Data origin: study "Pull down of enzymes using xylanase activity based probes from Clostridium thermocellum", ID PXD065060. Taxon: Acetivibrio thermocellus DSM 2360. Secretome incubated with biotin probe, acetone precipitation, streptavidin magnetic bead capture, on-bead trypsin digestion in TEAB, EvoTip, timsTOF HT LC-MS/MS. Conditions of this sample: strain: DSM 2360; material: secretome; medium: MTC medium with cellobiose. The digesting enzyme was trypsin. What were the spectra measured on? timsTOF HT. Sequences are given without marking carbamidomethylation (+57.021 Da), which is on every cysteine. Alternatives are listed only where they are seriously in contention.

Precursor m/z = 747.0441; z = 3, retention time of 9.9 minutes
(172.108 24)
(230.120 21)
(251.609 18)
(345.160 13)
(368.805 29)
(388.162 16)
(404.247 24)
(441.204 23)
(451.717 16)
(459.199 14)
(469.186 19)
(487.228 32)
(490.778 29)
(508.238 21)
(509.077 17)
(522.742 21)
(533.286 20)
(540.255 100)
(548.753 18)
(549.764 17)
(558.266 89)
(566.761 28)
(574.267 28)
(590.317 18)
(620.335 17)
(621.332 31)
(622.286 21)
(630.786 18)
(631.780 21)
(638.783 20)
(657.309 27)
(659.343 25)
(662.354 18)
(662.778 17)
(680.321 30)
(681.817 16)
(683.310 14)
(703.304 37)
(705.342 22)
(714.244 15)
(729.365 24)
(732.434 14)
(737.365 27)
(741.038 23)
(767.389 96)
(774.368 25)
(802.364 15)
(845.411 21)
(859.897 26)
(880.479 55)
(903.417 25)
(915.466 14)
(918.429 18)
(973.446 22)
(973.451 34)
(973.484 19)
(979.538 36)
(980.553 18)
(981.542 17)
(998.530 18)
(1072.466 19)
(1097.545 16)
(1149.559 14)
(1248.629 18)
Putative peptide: HYASVPGW(+3.99)ASAEVIFSEGLSK
Est. probability: 85%
PTMs: oxidation to kynurenine on W8; Molecular formula: C102H151N25O32; Calculated mass: 2238.0957 Da; Mass error: +6.6 ppm; Cleavages seen: 11 of 20; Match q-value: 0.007; Organism: Acetivibrio thermocellus; Order taken from the database: H1-S4, P6-W8, A11-E12, G18-K21
Marked peaks: 404.247 y4 | 451.717 b8^2+ | 459.199 b4 | 487.228 b9^2+ | 533.286 y5 | 540.255 b5-H2O | 558.266 b5 | 590.317 y11^2+ | 620.335 y6 | 630.786 b12^2+ | 680.321 b13^2+ | 741.038 precursor-H2O^3+ | 767.389 y7 | 880.479 y8 | 918.429 b17^2+ | 973.451 b9 | 979.538 y9 | 1248.629 y12-H2O